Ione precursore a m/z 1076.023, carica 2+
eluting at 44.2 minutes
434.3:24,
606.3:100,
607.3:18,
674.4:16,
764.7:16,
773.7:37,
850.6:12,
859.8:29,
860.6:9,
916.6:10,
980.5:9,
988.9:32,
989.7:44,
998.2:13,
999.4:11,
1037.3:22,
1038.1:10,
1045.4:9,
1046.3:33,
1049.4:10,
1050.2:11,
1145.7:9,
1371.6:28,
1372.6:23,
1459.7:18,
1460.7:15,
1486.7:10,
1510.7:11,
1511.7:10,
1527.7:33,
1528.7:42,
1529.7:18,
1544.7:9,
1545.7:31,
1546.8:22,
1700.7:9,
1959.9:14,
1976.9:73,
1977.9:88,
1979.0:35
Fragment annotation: 1545.7 (y12) | 773.7 (y12^2+) | 859.8 (y14^2+ +GD) | 434.3 (b1 +(+304.21)-E) | 606.3 (b3 +GD) | 916.6 (b5 +YF) | 1145.7 (b7 +TQ) | 1459.7 (b10 +QGE) | 1976.9 (b14) | 988.9 (b14^2+) | 674.4 (y5-18) | 1528.7 (y12-17) | 1700.7 (y14-17) | 850.6 (y14-18^2+) | 1959.9 (b14-17) | 607.3 (b3 13C) | 1460.7 (b10 13C) | 1529.7 (y12-17 13C) | 1546.8 (y12 13C) | 1977.9 (b14 13C)
Suggested sequence: (+304.21)-EGDYFTQQGEFRVDR
Posterior probability: 0.90
Mods: an iTRAQ 8-plex tag on the N-terminus | Molecular formula: C87[13C]7H139N26[15N]O31 | Monoisotopic mass: 2150.0336 Da | Explained intensity: 63% | Backbone bonds with an ion: 6 of 14 | Neutral mass: 2150.031 Da

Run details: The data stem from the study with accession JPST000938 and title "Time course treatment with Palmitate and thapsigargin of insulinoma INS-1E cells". Taxon: Rattus rattus. Conditions of this sample: material: INS-1E insulinoma cells; strain: INS-1E. Enzyme used for proteolysis: trypsin. Setup: LTQ Orbitrap Velos, CID. Fragment tolerance: 0.5 m/z.